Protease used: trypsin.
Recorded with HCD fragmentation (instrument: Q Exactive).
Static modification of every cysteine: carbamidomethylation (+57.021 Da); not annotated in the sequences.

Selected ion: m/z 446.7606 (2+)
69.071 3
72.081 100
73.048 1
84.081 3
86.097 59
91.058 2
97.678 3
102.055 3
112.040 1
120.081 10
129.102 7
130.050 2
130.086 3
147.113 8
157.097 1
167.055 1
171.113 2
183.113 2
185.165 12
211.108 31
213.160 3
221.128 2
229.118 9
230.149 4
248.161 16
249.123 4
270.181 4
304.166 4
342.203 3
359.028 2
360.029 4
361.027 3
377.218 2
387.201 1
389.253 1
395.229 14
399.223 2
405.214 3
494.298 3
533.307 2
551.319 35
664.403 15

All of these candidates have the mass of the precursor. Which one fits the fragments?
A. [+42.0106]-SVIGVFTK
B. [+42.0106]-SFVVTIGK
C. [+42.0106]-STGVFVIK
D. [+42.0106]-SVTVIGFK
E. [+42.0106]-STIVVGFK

Candidate A: [+42.0106]-SVIGVFTK. Number of matched b and y ions: 10 for A, 2 for B, 2 for C, 4 for D and 2 for E.

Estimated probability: 99%
Fragment matches:
72.08  V immonium
84.08  K-NH3 immonium
86.10  L/I immonium
102.06  a1
120.08  F immonium
129.10  y1-H2O
130.05  b1
130.09  y1-NH3
147.11  y1
157.10  internal GV
171.11  internal IG
185.17  internal VI-CO
211.11  b2-H2O
213.16  internal VI
221.13  internal FT-CO
229.12  b2
230.15  y2-H2O
248.16  y2
249.12  internal FT
270.18  internal VIG
304.17  internal GVF
342.20  b3
377.22  y3-H2O
395.23  y3
399.22  b4
405.21  internal GVFT
494.30  y4
533.31  y5-H2O
551.32  y5
664.40  y6